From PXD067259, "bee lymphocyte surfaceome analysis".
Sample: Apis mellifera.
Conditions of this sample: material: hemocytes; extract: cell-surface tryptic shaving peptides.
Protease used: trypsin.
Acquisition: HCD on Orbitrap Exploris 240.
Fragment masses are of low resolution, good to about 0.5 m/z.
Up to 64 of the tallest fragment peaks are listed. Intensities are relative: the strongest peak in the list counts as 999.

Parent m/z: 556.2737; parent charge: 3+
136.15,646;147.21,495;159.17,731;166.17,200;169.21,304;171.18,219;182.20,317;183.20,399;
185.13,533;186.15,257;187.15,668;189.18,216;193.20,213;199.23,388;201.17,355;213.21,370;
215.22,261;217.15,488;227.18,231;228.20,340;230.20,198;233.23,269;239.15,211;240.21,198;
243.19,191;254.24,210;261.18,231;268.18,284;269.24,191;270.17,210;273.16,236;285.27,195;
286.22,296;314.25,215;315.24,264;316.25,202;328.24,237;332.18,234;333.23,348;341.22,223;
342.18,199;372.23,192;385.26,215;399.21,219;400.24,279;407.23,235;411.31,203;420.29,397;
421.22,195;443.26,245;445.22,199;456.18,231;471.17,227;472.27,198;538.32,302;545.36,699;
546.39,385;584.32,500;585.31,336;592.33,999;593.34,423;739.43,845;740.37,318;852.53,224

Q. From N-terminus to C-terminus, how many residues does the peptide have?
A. The peptide has 16 residues.

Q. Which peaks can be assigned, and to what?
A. 147.21 = y1 | 159.17 = immonium W | 228.20 = b3 | 268.18 = y4++ | 315.24 = b4 | 333.23 = y2 | 399.21 = b9-H2O++ | 420.29 = y3 | 538.32 = b11++ | 592.33 = y5 | 593.34 = y5 iso1 | 739.43 = y6 | 740.37 = y6 iso1 | 852.53 = y7

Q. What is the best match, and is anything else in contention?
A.
#1 GGISEVSANLFGDSWK, probability 0.99